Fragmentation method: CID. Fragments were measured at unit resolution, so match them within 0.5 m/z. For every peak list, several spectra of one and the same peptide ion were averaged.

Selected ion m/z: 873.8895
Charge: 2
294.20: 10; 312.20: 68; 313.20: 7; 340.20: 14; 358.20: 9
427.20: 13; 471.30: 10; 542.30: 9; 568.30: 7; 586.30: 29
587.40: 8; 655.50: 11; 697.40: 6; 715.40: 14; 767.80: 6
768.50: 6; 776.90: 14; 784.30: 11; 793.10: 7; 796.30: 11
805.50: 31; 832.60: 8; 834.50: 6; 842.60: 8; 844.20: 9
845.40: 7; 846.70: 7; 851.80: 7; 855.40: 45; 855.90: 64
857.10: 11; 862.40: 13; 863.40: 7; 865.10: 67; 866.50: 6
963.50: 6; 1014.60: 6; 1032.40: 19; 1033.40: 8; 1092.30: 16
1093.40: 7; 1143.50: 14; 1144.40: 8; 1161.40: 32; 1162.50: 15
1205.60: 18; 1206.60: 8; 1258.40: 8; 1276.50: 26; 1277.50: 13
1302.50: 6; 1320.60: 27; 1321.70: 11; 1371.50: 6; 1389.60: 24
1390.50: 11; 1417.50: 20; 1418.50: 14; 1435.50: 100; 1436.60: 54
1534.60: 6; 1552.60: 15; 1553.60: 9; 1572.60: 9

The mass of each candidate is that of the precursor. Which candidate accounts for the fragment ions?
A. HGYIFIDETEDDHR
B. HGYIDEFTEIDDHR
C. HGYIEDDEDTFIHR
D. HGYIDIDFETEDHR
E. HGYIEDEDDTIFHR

B = HGYIDEFTEIDDHR. Count of matched b and y ions: 15 for A, 23 for B, 12 for C, 14 for D and 13 for E.

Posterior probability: 99%
Peak identities:
b12 1435.50
y2 312.20
prec-H2O^2 865.10
b12 isotope 1436.60
y9 1161.40
y13^2 805.50
b5 586.30
b11 1320.60
y10 1276.50
y11 1389.60
b12-H2O 1417.50
y8 1032.40
b10 1205.60
b9 1092.30
y9 isotope 1162.50
y12 1552.60
b3-H2O 340.20
b6 715.40
y12^2 776.90
y9-H2O 1143.50
b12-H2O isotope 1418.50
b7 862.40
y10 isotope 1277.50
y3 427.20
y5 655.50
b11 isotope 1321.70
y6 784.30
y11 isotope 1390.50
y2-H2O 294.20
b4 471.30
b7-H2O 844.20
y12 isotope 1553.60
b13 1572.60
b3 358.20
y4 542.30
b10 isotope 1206.60
y8 isotope 1033.40
b5 isotope 587.40
b9 isotope 1093.40
b5-H2O 568.30
b7 isotope 863.40
b6-H2O 697.40
y11-H2O 1371.50
y8-H2O 1014.60
a7 834.50
y12-H2O^2 767.80
b8 963.50
y12-H2O 1534.60
b11-H2O 1302.50